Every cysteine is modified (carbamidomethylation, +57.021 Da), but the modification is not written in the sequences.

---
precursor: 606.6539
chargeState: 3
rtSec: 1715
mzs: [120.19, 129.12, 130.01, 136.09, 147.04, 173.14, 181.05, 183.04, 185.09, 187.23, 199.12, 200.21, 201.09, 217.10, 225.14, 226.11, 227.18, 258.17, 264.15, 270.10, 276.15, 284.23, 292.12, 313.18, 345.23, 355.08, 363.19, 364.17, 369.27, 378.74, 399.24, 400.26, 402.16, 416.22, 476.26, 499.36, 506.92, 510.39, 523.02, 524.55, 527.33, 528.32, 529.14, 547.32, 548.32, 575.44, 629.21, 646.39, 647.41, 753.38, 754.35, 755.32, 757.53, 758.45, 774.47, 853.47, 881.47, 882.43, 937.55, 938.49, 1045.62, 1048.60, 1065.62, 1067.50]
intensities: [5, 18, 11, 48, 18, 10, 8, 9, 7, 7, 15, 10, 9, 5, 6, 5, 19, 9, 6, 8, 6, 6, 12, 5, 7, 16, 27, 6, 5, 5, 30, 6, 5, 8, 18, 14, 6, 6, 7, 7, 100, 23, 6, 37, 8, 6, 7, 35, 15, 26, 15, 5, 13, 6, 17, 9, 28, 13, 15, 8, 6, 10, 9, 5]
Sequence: RLEQPEQYQVALSEK (prob. 99%)
PTMs: none
Formula: C79H128N22O27
Monoisotopic mass: 1816.9319 Da
Share of listed intensity explained: 68%
Observed mass: 1816.940 Da
Residues the ladder does not order: R1-L2, P5-E6
Assignments: [(129.12, "a1 or y1-18"), (136.09, "Imm-Y"), (147.04, "y1"), (258.17, "y2-18"), (264.15, "b4(2+)"), (270.10, "b2"), (276.15, "y2"), (345.23, "y3-18"), (363.19, "y3"), (364.17, "y3 iso1"), (378.74, "y7-18(2+)"), (399.24, "b3"), (400.26, "b3 iso1"), (476.26, "y4"), (499.36, "a4"), (523.02, "b8(2+)"), (527.33, "b4"), (528.32, "b4 iso1"), (547.32, "y5"), (548.32, "y5 iso1"), (646.39, "y6"), (647.41, "y6 iso1"), (753.38, "b6"), (754.35, "b6 iso1"), (774.47, "y7"), (881.47, "b7"), (882.43, "b7 iso1"), (937.55, "y8"), (938.49, "y8 iso1"), (1065.62, "y9")]

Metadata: Source organism: Sus scrofa domesticus. Sample details: strain: Yorkshire; material: seminal plasma extracellular vesicles; extract: ultracentrifugation-isolated vesicles, urea lysis, FASP trypsin digest. Proteins were cut into peptides with trypsin. Data were collected with HCD fragmentation on Orbitrap Fusion. Fragment tolerance: 0.5 m/z.